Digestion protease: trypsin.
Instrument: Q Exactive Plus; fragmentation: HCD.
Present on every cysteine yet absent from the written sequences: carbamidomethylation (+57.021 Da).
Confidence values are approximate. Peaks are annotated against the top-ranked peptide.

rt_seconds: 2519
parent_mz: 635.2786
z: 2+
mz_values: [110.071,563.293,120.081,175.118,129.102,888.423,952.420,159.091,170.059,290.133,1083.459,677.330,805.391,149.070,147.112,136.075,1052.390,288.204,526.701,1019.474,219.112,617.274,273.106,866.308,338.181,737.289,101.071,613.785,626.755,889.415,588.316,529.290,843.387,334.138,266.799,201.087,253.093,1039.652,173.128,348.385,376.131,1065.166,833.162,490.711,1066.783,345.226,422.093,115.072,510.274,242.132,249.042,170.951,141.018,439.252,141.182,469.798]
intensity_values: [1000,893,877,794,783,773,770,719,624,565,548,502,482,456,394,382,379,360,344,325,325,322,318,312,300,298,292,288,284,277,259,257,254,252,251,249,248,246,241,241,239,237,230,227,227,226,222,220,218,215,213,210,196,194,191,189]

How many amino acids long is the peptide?
9 residues.

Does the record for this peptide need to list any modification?
Yes; oxidation on M3.

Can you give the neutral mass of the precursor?
Neutral mass = 2 × (m/z − 1.00728) = 1268.543 Da.

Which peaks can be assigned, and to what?
y1 +R: 175.12
y2 +Y: 338.18
y4 +PQ: 563.29
y5 +N: 677.33
y6 +Q: 805.39
y7 +M[Oxidation]: 952.42
y8 +M: 1083.46
y7-CH4SO: 888.42
y8-CH4SO: 1019.47
a2: 290.13
p-NH3++: 626.76
imm Q: 101.07
imm Y: 136.08
imm W: 159.09

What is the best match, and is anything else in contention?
{"WMM[Oxidation]QNPQYR": "almost certain, 99%"}

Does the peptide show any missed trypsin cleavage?
Zero.

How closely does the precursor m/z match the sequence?
The calculated m/z equals 635.2788; accordingly, the error equals -0.3 ppm.

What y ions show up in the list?
y1, y2, y4, y5, y6, y7 and y8.